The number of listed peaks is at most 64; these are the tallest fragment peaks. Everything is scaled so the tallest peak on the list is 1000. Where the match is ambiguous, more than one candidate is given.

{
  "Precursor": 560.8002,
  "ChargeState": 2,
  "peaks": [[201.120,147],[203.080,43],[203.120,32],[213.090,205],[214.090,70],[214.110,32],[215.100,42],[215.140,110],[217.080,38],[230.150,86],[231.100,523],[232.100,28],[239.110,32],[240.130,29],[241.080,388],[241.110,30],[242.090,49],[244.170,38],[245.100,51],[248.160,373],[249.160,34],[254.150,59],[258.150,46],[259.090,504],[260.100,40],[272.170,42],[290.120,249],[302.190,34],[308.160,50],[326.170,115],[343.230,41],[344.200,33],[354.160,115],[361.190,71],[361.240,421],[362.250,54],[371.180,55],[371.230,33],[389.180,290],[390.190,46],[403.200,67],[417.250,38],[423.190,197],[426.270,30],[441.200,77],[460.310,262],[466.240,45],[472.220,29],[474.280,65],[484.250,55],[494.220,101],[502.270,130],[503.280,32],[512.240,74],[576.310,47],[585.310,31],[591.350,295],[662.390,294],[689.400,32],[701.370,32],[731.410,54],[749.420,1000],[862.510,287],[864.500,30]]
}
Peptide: EEISAMVLTK
Probability: 99%
Other candidates: none
Calculated monoisotopic mass: 1119.5846 Da
Error: +1.1 ppm
Explained intensity: 63%
Backbone bonds with an ion: 7 of 9
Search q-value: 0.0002
Neutral mass: 1119.586 Da
Cleavage: one end was not made by the enzyme
Order taken from the database: T9-K10
Assigned peaks: 248.160 (y2+), 361.240 (y3+), 460.310 (y4+), 591.350 (y5+), 662.390 (y6+), 749.420 (y7+), 862.510 (y8+), 259.090 (b2+), 230.150 (y2-H2O+), 343.230 (y3-H2O+), 731.410 (y7-H2O+), 241.080 (b2-H2O+), 354.160 (b3-H2O+), 441.200 (b4-H2O+), 512.240 (b5-H2O+), 231.100 (a2+), 215.140 (int. LT), 344.200 (int. MVL), 403.200 (int. ISAM)

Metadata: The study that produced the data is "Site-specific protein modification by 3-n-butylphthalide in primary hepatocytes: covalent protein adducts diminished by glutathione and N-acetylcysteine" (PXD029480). The biological source of the sample is Rattus norvegicus. The study compares the hepatotoxicity of 3-n-butylphthalide and its major metabolites in primary human and rat hepatocytes, and maps covalent protein adducts formed by the reactive metabolite 3-OH-NBP. It also tests whether glutathione or N-acetylcysteine reduces these adducts. The single deposited run appears to be a control sample from rat hepatocytes. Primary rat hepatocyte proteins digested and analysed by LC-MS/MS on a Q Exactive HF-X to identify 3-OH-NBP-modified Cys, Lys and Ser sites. Digestion protease: trypsin. Data acquired on Q Exactive HF-X.